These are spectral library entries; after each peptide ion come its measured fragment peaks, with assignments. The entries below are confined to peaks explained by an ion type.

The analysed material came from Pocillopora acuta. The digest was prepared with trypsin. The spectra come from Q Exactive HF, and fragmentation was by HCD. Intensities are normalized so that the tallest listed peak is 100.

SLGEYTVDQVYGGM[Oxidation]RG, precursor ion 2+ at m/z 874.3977
136.076 100 Y immonium
173.128 98 a2
201.123 74 b2
240.134 30 b3-H2O
258.146 46 b3
300.158 18 int LGE
350.135 21 int GEY
359.193 21 a4
387.192 35 b4
429.218 29 y5-CH4SO
493.216 59 y5
532.241 19 b5-H2O
592.282 42 y6-CH4SO
633.291 19 b6-H2O
656.282 81 y6
691.351 29 y7-CH4SO
755.355 35 y7
883.410 48 y8
934.439 79 y9-CH4SO
998.436 84 y9
1033.502 42 y10-CH4SO
1097.509 51 y10
1134.559 73 y11-CH4SO
1198.555 61 y11
1297.622 46 y12-CH4SO
1361.621 43 y12
Conf.: confident, 99%